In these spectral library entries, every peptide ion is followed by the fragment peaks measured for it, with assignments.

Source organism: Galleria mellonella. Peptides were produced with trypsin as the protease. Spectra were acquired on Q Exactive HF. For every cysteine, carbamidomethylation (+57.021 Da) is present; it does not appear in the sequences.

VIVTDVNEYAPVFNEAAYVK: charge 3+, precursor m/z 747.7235
201.124	45;
213.160	57 <b2>;
221.129	23;
229.119	21;
235.107	17;
242.151	19;
244.094	35;
249.124	18;
298.141	18 <VTD-18 internal>;
316.153	26 <VTD internal>;
342.157	16;
343.163	20 <VNE internal>;
384.692	16;
407.157	17 <NEY internal>;
409.247	20 <y3>;
416.264	16;
419.240	16;
480.284	16 <y4>;
528.309	22 <b5>;
531.262	16;
551.326	20 <y5>;
569.304	29 <y10^2>;
587.289	21 <PVFNE internal>;
595.249	17;
631.318	40;
645.306	21;
658.317	35;
662.823	19;
663.329	21 <y6-17>;
676.781	16;
719.370	23;
729.354	29;
741.414	16 <b7>;
759.344	40;
768.372	58;
769.385	22;
782.338	16;
790.344	36;
790.839	95;
794.407	32 <y7>;
795.391	18;
816.471	17;
833.406	19;
846.505	24;
847.373	31;
870.467	31 <b8>;
872.443	20;
873.431	17;
881.475	21;
882.456	16;
892.416	22;
893.435	18;
910.446	37;
941.478	74 <y8>;
959.578	18;
1009.509	27;
1040.544	20 <y9>;
1044.490	15;
1046.610	42;
1101.508	43;
1137.597	100 <y10>;
1208.627	20 <y11>;
1209.656	24;
1386.589	17
Estimated probability: 0.99

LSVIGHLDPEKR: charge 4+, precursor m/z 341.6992
201.124	3 <b2>;
213.160	1 <VI internal>;
223.156	7 <HL-28 internal>;
227.103	2 <PE internal>;
240.135	3;
247.148	2;
251.151	7 <HL internal>;
265.158	30 <y4^2>;
280.177	2;
282.181	1 <b3-18>;
286.186	3 <y2-17>;
290.161	5;
298.832	1 <y7^3>;
303.215	37 <y2>;
308.172	32 <IGH internal>;
317.839	1 <y8^3>;
348.168	5;
355.199	1 <PEK internal>;
355.534	2 <y9^3>;
366.178	10 <HLD internal>;
388.162	3;
393.262	3;
407.243	1 <VIGH internal>;
414.246	2 <y3-18>;
416.227	2;
421.258	4 <IGHL internal>;
423.200	18 <GHLD internal>;
432.256	15 <y3>;
438.742	1 <y7-18^2>;
447.744	28 <y7^2>;
458.736	10;
466.277	2;
467.249	1 <y8-18^2>;
476.255	33 <y8^2>;
481.245	1;
494.273	2;
511.301	1 <y4-18>;
512.283	5 <y4-17>;
518.271	2;
523.793	2 <y9-18^2>;
529.310	100 <y4>;
530.233	1;
532.797	26 <y9^2>;
536.283	18;
582.331	2 <y10^2>;
592.274	2;
626.322	2 <y5-18>;
627.314	1 <y5-17>;
635.356	3;
644.337	25 <y5>;
649.291	2;
722.386	6;
740.393	1 <y6-17>;
757.421	37 <y6>;
762.380	2;
894.469	2;
895.484	1;
951.507	4 <y8>
Estimated probability: 0.99

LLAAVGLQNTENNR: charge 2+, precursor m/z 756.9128
200.140	4;
200.184	3;
201.124	6;
204.086	4;
227.176	29 <b2>;
228.135	4 <AVG internal>;
242.150	6 <LQ internal>;
256.166	9 <LAA internal>;
257.163	3;
258.146	6;
298.213	27 <b3>;
299.172	5 <GLQ internal>;
313.189	3;
327.240	5;
341.257	5 <a4>;
355.235	12 <LAAV internal>;
369.252	11 <b4>;
384.264	3;
397.282	4;
403.205	6 <y3>;
412.258	4;
423.300	3;
426.270	3;
428.262	8;
440.326	4;
473.762	3;
532.248	5 <y4>;
591.325	7;
614.258	3;
619.322	3;
626.299	3;
633.296	6 <y5>;
637.341	3;
674.028	3;
730.313	4 <y6-17>;
735.378	4;
747.338	22 <y6>;
754.393	5;
766.012	3;
782.385	4;
789.438	4;
789.935	5;
819.534	3;
857.373	3;
858.371	8 <y7-17>;
875.399	27 <y7>;
975.418	3;
988.482	15 <y8>;
989.498	6;
1016.522	4;
1025.451	4;
1028.484	10 <y9-17>;
1045.504	100 <y9>;
1057.496	3;
1127.530	4;
1144.576	32 <y10>;
1174.540	7;
1175.558	4;
1179.584	5;
1180.572	5;
1215.606	14 <y11>;
1286.641	18 <y12>;
1386.020	3;
1438.747	6
Estimated probability: 0.99

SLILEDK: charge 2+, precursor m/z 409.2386
200.185	2;
201.107	3;
201.124	43 <b2>;
209.092	3;
215.139	8 <LE-28 internal>;
226.119	8;
227.103	2;
227.176	24 <LI internal>;
229.101	2;
236.122	2;
243.134	7 <LE internal>;
244.129	6 <y2-18>;
245.077	3 <ED internal>;
245.113	4 <y2-17>;
260.197	5;
262.140	83 <y2>;
270.124	10;
272.172	2;
278.155	4;
280.109	2;
288.203	2;
296.197	2 <b3-18>;
298.119	3;
314.209	4 <b3>;
322.654	3;
337.150	3;
346.153	5;
347.231	3;
355.163	3;
356.219	3 <ILE internal>;
358.161	10 <LED internal>;
369.165	2;
373.172	57 <y3-18>;
375.207	9;
377.675	3;
383.677	2;
386.682	2;
391.183	39 <y3>;
391.233	2;
392.682	9;
400.251	2;
401.195	2;
401.687	9;
425.238	2;
441.738	2;
460.311	2;
471.248	9 <ILED internal>;
486.243	8;
504.268	83 <y4>;
557.341	2;
575.337	3;
589.338	2;
599.341	2 <y5-18>;
609.337	2;
617.352	100 <y5>;
631.277	10;
635.387	2;
648.287	3;
661.289	4;
688.426	5;
706.390	3;
716.398	2;
730.428	2;
745.406	2
Estimated probability: 0.99

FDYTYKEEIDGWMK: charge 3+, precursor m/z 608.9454
201.124	34;
213.088	20;
213.160	41;
217.098	79;
225.044	19;
235.108	79 <a2>;
237.124	56;
239.096	26;
244.111	21;
251.103	45;
261.157	43;
263.103	66 <b2>;
265.118	21;
278.154	69 <y2>;
279.098	19;
282.181	28;
284.124	27;
292.165	40;
300.192	27;
355.071	19;
359.135	23 <DGW internal>;
362.135	25 <DYT-18 internal>;
380.146	20 <DYT internal>;
418.206	17;
447.236	33;
448.245	18;
464.235	16 <y3>;
516.257	16;
521.256	93 <y4>;
561.280	17;
568.276	26 <y9^2>;
581.270	42;
583.961	15;
636.281	67 <y5>;
645.303	17;
650.321	21;
651.313	14;
672.316	21;
680.339	27;
690.326	18;
700.333	17 <y11^2>;
700.834	22 <y11^2 M+1>;
749.368	38 <y6>;
758.387	18;
781.863	25 <y12^2>;
782.364	43 <y12^2 M+1>;
785.413	25;
803.405	19;
839.396	15;
839.897	26;
840.382	23;
878.409	49 <y7>;
932.484	18;
933.503	20;
958.500	17;
959.501	31;
989.438	24 <y8-18>;
998.470	28;
1003.524	27;
1004.536	29;
1007.454	100 <y8>;
1135.550	46 <y9>;
1298.599	20 <y10>;
1299.605	23 <y10 M+1>
Estimated probability: 0.99